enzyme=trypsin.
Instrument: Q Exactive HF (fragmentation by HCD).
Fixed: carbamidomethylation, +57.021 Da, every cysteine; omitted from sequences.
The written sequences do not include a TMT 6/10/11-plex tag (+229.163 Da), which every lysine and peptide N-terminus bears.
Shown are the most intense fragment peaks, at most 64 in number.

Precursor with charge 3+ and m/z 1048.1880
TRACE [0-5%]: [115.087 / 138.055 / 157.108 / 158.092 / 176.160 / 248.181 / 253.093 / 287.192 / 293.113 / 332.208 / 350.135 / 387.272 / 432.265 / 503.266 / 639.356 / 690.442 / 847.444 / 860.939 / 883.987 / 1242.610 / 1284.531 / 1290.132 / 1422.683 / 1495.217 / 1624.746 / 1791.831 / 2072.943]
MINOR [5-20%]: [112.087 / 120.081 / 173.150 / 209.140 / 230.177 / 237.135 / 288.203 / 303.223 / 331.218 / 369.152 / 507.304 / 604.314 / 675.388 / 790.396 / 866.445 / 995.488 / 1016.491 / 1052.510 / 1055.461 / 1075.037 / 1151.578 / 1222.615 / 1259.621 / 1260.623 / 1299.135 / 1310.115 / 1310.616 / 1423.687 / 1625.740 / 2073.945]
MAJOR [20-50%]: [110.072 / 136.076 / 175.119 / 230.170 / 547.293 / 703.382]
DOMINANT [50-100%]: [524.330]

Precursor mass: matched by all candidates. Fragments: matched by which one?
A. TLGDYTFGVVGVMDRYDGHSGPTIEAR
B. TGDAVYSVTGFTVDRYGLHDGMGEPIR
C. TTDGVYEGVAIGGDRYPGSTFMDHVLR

Result: C, TTDGVYEGVAIGGDRYPGSTFMDHVLR.

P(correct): 0.99
Peak labels:
y4: 524.33
b3: 547.29
y1: 175.12
tag ion: 230.17
imm. H: 110.07
b5: 703.38
imm. Y: 136.08
b8: 1052.51
b4: 604.31
y11 isotope: 1260.62
y11: 1259.62
b1: 331.22
b6: 866.45
a5: 675.39
internal HV-CO: 209.14
internal HV: 237.14
b7: 995.49
y4-NH3: 507.30
a1: 303.22
y2: 288.20
b10: 1222.62
b9: 1151.58
imm. F: 120.08
imm. R-NH3: 112.09
b23++: 1310.12
y12 isotope: 1423.69
y1-NH3: 158.09
internal DH: 253.09
internal YE: 293.11
internal YEG: 350.14
y5: 639.36
b2: 432.27
y1-H2O: 157.11
b15++: 860.94
y12: 1422.68
y3: 387.27
y24-NH3++: 1290.13